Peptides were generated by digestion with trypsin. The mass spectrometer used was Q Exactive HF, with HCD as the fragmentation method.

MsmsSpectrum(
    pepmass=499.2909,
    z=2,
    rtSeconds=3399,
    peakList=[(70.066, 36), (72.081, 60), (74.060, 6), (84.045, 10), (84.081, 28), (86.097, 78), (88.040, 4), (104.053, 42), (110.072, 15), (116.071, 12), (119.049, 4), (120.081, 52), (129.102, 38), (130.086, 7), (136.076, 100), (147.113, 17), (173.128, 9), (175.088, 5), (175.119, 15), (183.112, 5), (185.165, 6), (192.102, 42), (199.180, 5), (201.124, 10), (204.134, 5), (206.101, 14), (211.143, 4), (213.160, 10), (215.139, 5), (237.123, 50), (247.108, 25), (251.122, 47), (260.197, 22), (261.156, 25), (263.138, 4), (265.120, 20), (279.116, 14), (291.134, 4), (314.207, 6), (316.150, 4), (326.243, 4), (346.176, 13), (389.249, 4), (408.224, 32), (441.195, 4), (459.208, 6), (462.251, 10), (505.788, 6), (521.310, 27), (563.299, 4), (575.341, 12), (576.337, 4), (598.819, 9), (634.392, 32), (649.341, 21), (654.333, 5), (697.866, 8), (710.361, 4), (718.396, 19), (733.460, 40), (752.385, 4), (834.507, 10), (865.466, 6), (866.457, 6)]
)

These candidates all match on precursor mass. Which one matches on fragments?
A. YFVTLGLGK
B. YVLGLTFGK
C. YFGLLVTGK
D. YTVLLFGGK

Option D. Matched b and y fragment ions: 3 for A, 4 for B, 3 for C and 9 for D.

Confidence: 99%
Labelled peaks: immonium V = 72.08 | immonium T = 74.06 | immonium K-NH3 = 84.08 | immonium L/I = 86.10 | immonium F = 120.08 | y1-H2O = 129.10 | y1-NH3 = 130.09 | immonium Y = 136.08 | y1 = 147.11 | int TV-CO = 173.13 | int TV-H2O = 183.11 | int VL-CO = 185.17 | int TV = 201.12 | y2 = 204.13 | int VL = 213.16 | a2 = 237.12 | b2-H2O = 247.11 | y3 = 261.16 | b2 = 265.12 | int TVL = 314.21 | int VLL = 326.24 | b3-H2O = 346.18 | y4 = 408.22 | y5 = 521.31 | y6 = 634.39 | y7 = 733.46 | y8 = 834.51